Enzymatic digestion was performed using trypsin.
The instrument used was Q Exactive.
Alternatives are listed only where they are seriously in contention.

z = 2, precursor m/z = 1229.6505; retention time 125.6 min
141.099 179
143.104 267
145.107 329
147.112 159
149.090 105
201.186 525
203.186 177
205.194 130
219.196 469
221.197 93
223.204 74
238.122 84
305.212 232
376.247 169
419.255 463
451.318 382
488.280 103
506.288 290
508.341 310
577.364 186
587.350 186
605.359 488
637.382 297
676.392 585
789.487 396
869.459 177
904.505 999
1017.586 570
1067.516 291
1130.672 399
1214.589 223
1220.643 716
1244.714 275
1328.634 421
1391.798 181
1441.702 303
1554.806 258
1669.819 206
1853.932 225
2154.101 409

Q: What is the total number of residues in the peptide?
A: It contains 17 residues.

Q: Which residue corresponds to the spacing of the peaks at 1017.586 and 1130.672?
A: Observed 113.086, residue mass 113.084, matched to leucine or isoleucine (L/I).

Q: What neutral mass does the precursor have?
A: It comes to 2457.286 Da, via (m/z − 1.00728) × 2.

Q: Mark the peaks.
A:
whole tag	305.212
b1	419.255
y1	451.318
b2-H2O	488.280
b2	506.288
y2	508.341
a3	577.364
b3-H2O	587.350
b3	605.359
y3	637.382
b4	676.392
b5	789.487
b6	904.505
b7	1017.586
y7	1067.516
b8	1130.672
y8	1214.589
prec-H2O²⁺	1220.643
b9	1244.714
y9	1328.634
b10	1391.798
y10	1441.702
y11	1554.806
y12	1669.819
y14	1853.932

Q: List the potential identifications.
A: [iTRAQ8plex]-NSVALDIINFGEEDEGK[iTRAQ8plex] (very strong)